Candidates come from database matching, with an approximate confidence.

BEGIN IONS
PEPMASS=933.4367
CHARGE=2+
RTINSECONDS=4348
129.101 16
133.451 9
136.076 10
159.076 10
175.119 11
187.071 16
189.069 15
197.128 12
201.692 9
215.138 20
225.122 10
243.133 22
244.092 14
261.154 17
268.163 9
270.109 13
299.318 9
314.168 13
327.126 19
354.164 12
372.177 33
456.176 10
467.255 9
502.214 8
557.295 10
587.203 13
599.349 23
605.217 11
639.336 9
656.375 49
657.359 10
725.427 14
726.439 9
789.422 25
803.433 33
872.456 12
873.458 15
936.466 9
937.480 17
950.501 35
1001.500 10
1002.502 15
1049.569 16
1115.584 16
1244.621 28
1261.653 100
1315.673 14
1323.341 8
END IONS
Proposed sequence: MGEGTEPDVFFGPLQNK
Probability correct: 0.99
Other contenders: none in contention
Mods: none | Elemental formula: C83H124N20O27S | Theoretical neutral mass: 1864.8665 Da | Mass error: -4.1 ppm | Cleavages seen: 8 of 16 | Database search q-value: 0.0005 | Source protein: aldehyde dehydrogenase (NAD(+)) (ASPBRDRAFT_50012, A0A1L9UZG1) | Location: 308-324 | Species: Aspergillus brasiliensis | Order not shown by the fragments: M1-G2, E3-E6, P7-D8, P13-Q15, N16-K17
Peaks accounted for:
- 261.15: y2
- 599.35: y5
- 656.38: y6
- 803.43: y7
- 950.50: y8
- 1049.57: y9
- 1261.65: y11
- 189.07: b2
- 605.22: b6
- 129.10: y1-H2O
- 639.34: y6-NH3
- 1244.62: y11-NH3
- 587.20: b6-H2O
- 159.08: internal GT
- 187.07: internal GE
- 244.09: internal GEG
- 268.16: internal GPL

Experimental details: Sample from Aspergillus brasiliensis CBS 101740. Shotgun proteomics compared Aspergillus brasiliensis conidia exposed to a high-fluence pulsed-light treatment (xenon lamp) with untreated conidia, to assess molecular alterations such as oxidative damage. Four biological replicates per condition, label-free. Sample conditions: strain: CBS 101740; material: conidia; treatment: untreated control; dose: 0 J/cm2. Digested with trypsin. Source instrument: Q Exactive HF.